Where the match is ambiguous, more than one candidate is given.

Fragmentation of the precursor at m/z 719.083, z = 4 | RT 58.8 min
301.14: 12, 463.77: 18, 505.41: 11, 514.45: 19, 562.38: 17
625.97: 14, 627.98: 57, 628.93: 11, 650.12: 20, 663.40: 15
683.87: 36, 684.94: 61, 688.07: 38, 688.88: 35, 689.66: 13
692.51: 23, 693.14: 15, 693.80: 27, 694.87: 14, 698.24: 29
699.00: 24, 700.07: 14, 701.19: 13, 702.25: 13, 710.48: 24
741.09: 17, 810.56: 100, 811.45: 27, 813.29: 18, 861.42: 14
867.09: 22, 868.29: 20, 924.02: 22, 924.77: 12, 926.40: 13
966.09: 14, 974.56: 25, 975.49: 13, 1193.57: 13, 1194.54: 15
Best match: (cam)-THSDSDILTNIEDPSSHVPEFSSSSK (prob. 0.20) or TH(cam)SDSDILTNIEDPSSHVPEFSSSSK (prob. 0.10)
Positional isomers that this scan does not fully resolve.
Measured neutral mass: 2872.303 Da
Annotation, assuming the first: 810.56 is y(15)^2+ | 867.09 is y(16)^2+ | 924.02 is y(17)^2+ | 974.56 is y(18)^2+ | 650.12 is y(18)^3+ | 813.29 is b(7) | 926.40 is b(8) | 463.77 is b(8)^2+ | 514.45 is b(9)^2+ | 627.98 is b(11)^2+ | 692.51 is b(12)^2+ | 688.07 is y(19)^3+ or y(13)^2+

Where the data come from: Proteins were digested with trypsin. The experiment used CID for fragmentation. Fragment m/z values are accurate only to about 0.5.